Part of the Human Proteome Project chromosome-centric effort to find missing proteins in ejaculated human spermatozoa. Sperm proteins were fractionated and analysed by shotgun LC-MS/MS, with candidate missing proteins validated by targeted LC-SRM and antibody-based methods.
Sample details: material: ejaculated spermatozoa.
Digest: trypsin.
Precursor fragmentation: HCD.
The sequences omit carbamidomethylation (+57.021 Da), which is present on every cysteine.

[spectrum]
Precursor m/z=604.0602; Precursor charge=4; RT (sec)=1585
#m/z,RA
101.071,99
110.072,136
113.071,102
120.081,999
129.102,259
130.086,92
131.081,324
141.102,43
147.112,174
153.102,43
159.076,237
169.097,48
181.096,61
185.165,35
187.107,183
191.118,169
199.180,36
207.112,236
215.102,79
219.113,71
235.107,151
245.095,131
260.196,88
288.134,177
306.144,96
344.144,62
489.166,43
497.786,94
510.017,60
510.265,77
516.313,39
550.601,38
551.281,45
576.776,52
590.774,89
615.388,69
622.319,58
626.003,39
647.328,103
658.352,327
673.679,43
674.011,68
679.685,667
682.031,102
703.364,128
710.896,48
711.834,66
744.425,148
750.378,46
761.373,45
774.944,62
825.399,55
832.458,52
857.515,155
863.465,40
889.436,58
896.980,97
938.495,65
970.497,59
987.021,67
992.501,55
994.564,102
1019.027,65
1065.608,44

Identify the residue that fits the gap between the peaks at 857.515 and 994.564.
Delta = 137.049; match: histidine (H) (residue mass 137.059).

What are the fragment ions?
147.112 = y1 +K | 260.196 = y2 +L | 516.313 = y4 +QQ | 744.425 = y6 +EV | 857.515 = y7 +L | 994.564 = y8 +H | 497.786 = y8^2+ | 1065.608 = y9 +A | 710.896 = y12^2+ +LNQ | 774.944 = y13^2+ +K | 832.458 = y14^2+ +D | 896.980 = y15^2+ +E | 970.497 = y16^2+ +M[Oxidation] | 647.328 = y16^3+ | 1019.027 = y17^2+ +P | 679.685 = y17^3+ | 703.364 = y18^3+ +A | 159.076 = b2 +AS | 306.144 = b3 +F | 129.102 = y1-H2O | 130.086 = y1-NH3 | 938.495 = y16-CH4SO^2+ | 987.021 = y17-CH4SO^2+ | 288.134 = b3-H2O | 131.081 = a2 | 141.102 = AP-CO internal | 169.097 = AP internal | 191.118 = FA-CO internal | 207.112 = SF-CO internal | 219.113 = FA internal | 235.107 = SF internal | 245.095 = PM[Oxidation] internal | 489.166 = PM[Oxidation]ED internal | 101.071 = imm(Q) | 110.072 = imm(H) | 120.081 = imm(F)

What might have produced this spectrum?
ASFAPM[Oxidation]EDKLNQAHLEVQQLK
Chance of being right: 99%

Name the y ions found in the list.
y1, y2, y4, y6, y7, y8, y9, y12, y13, y14, y15, y16, y17 and y18.

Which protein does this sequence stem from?
Outer dense fiber protein 2 (ODF2, Q5BJF6), residues 513 to 533.

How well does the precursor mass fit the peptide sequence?
The m/z should be 604.0600 in theory, so the error is +0.4 ppm.